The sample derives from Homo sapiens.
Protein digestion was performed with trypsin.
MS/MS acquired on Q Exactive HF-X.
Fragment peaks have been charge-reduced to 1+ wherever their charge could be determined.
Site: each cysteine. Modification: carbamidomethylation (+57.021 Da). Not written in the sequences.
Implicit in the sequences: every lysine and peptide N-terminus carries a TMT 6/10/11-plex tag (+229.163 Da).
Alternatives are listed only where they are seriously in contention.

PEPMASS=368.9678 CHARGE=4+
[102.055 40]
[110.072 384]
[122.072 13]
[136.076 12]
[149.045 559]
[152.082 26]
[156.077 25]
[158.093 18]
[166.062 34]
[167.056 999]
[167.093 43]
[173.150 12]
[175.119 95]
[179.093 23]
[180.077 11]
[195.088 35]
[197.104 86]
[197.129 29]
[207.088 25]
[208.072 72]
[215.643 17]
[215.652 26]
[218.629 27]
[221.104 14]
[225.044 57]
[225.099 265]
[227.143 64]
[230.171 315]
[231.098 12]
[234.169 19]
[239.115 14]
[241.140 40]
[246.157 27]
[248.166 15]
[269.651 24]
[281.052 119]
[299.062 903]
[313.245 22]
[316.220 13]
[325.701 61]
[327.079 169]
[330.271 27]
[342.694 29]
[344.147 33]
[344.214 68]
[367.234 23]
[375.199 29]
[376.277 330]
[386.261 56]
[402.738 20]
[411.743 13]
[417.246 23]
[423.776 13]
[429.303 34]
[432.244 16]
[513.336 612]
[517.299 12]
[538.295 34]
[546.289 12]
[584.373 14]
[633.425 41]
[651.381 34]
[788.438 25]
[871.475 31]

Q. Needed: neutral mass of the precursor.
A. By the relation M = (m/z − 1.00728) × 4, M is 1471.842 Da.

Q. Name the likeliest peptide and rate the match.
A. NHGIHTAHK
How sure: 99%

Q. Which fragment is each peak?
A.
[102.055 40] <?>
[110.072 384] <immonium H>
[122.072 13] <?>
[136.076 12] <?>
[149.045 559] <?>
[152.082 26] <?>
[156.077 25] <?>
[158.093 18] <?>
[166.062 34] <?>
[167.056 999] <?>
[167.093 43] <?>
[173.150 12] <?>
[175.119 95] <?>
[179.093 23] <?>
[180.077 11] <?>
[195.088 35] <?>
[197.104 86] <?>
[197.129 29] <?>
[207.088 25] <?>
[208.072 72] <?>
[215.643 17] <?>
[215.652 26] <?>
[218.629 27] <?>
[221.104 14] <?>
[225.044 57] <?>
[225.099 265] <?>
[227.143 64] <?>
[230.171 315] <whole tag>
[231.098 12] <?>
[234.169 19] <?>
[239.115 14] <?>
[241.140 40] <b2++>
[246.157 27] <?>
[248.166 15] <?>
[269.651 24] <b3++>
[281.052 119] <?>
[299.062 903] <?>
[313.245 22] <?>
[316.220 13] <a1>
[325.701 61] <?>
[327.079 169] <?>
[330.271 27] <?>
[342.694 29] <?>
[344.147 33] <?>
[344.214 68] <b1>
[367.234 23] <?>
[375.199 29] <?>
[376.277 330] <y1>
[386.261 56] <?>
[402.738 20] <y5-H2O++>
[411.743 13] <y5++>
[417.246 23] <?>
[423.776 13] <?>
[429.303 34] <?>
[432.244 16] <?>
[513.336 612] <y2>
[517.299 12] <?>
[538.295 34] <b3>
[546.289 12] <?>
[584.373 14] <y3>
[633.425 41] <?>
[651.381 34] <b4>
[788.438 25] <b5>
[871.475 31] <b6-H2O>

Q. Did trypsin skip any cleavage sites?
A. No.

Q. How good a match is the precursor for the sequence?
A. The theoretical m/z is 368.9676, which gives an error of +0.5 ppm.

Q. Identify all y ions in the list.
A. y1, y2, y3 and y5.

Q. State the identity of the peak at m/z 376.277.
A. The ion y1 accounts for m/z 376.277: the last residue (K), charge 1+.